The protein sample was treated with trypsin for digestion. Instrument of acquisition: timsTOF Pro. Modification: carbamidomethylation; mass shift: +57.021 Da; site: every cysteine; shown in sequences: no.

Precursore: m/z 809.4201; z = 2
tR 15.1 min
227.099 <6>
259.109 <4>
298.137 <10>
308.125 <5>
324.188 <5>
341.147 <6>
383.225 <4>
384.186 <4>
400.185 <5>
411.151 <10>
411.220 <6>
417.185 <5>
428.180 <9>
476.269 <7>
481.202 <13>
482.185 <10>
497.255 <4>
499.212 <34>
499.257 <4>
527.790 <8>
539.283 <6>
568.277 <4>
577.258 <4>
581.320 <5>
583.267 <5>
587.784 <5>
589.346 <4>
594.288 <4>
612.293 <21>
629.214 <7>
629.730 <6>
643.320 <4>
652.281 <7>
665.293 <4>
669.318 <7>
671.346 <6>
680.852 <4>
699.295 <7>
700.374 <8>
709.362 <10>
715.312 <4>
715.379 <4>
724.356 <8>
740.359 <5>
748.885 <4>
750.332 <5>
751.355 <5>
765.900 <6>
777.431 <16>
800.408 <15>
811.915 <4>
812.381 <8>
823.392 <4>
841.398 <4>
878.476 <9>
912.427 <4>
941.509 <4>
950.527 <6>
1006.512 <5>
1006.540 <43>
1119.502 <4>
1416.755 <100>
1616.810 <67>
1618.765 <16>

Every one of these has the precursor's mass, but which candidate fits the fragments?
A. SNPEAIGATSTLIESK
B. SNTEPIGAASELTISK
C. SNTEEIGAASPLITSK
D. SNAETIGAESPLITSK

Candidate A. Matched fragment ions of the b and y series: 13 for A, 4 for B, 2 for C and 2 for D.

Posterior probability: 99%
Annotated peaks: 298.137 int. PEA, 341.147 int. NPE, 411.151 b4-NH3+, 411.220 int. PEAI, 428.180 b4+, 476.269 y4+, 481.202 b5-H2O+, 482.185 b5-NH3+, 499.212 b5+, 539.283 int. PEAIGA, 589.346 y5+, 594.288 b6-H2O+, 612.293 b6+, 652.281 b7-NH3+, 669.318 b7+, 700.374 y14-NH3++, 740.359 b8+, 765.900 y15++, 777.431 y7+, 800.408 precursor-H2O++, 823.392 b9-H2O+, 841.398 b9+, 878.476 y8+, 1006.540 y10+, 1416.755 y14+